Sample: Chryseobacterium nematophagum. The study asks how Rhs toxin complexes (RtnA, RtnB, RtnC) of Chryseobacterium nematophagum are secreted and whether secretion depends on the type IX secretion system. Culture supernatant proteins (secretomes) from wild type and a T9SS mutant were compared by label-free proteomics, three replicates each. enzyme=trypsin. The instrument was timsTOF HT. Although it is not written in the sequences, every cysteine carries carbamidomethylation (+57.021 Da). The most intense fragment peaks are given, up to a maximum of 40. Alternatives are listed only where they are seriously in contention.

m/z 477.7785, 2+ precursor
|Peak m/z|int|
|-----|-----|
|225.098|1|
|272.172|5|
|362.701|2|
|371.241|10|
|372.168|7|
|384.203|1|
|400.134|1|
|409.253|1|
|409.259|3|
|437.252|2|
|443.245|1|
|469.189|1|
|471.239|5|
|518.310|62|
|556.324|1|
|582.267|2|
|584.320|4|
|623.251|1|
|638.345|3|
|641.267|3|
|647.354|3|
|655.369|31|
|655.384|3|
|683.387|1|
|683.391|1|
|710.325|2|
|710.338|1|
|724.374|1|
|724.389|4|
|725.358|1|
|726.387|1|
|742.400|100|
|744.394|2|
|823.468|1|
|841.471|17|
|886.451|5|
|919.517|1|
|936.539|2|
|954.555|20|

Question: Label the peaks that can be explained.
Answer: y2 +PR at 272.17; y3 +V at 371.24; y4 +F at 518.31; y5 +H at 655.37; y6 +S at 742.40; y7 +V at 841.47; b4 at 437.25; b5 +F at 584.32; b6 +V at 683.39; y5-NH3 at 638.35; y6-H2O at 724.39; y6-H2O^2 at 362.70; a4 at 409.26; a5 at 556.32; precursor at 954.56; internal-SH at 225.10; internal-SHF at 372.17; internal-HFV at 384.20; internal-VSHF at 471.24

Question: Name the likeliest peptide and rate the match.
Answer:
- LVSHFVPR (99%)

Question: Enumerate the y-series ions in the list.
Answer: y2, y3, y4, y5, y6 and y7.